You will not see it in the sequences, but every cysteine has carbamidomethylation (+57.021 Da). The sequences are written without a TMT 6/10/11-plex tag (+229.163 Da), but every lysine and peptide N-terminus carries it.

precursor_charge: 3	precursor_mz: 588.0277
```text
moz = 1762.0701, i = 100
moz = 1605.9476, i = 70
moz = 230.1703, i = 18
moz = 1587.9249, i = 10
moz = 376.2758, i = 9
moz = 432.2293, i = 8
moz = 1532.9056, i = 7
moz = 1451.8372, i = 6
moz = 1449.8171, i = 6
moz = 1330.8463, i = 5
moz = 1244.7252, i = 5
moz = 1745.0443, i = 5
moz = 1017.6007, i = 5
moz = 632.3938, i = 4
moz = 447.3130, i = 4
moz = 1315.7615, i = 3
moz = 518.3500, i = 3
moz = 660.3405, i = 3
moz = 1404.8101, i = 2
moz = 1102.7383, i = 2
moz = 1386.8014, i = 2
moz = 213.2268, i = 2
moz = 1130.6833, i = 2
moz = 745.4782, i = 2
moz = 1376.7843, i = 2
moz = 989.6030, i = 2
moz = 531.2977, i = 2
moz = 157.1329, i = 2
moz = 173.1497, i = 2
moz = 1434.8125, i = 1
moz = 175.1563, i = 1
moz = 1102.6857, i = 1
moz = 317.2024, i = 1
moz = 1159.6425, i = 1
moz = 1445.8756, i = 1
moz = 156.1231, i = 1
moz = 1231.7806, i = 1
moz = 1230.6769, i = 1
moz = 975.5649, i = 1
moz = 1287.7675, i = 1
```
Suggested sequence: SDVEKLNAAK
Certainty: 99%
Modifications: only the fixed ones; Mass error: +0.4 ppm; Intensity explained: 60%; Organism: Homo sapiens; Precursor neutral mass: 1761.061 Da; Residues the ladder does not order: none
Peak labels: 230.1703 (tag ion), 317.2024 (b1), 376.2758 (y1), 432.2293 (b2), 447.3130 (y2), 518.3500 (y3), 531.2977 (b3), 632.3938 (y4), 660.3405 (b4), 745.4782 (y5), 989.6030 (a5), 1017.6007 (b5), 1102.6857 (a6), 1102.7383 (y6), 1130.6833 (b6), 1231.7806 (y7), 1244.7252 (b7), 1287.7675 (a8), 1315.7615 (b8), 1330.8463 (y8), 1386.8014 (b9), 1445.8756 (y9), 1762.0701 (prec)

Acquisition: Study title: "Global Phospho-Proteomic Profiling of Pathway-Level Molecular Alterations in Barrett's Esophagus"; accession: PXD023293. The sample under study is from Homo sapiens. Recorded for this sample: material: esophageal biopsy; multiplexed: Barrett's esophagus, paired adjacent normal and non-Barrett's control biopsies. Proteolytic enzyme: trypsin. Data acquired on Q Exactive HF-X. The software merged each recognised isotope cluster into one peak at charge 1.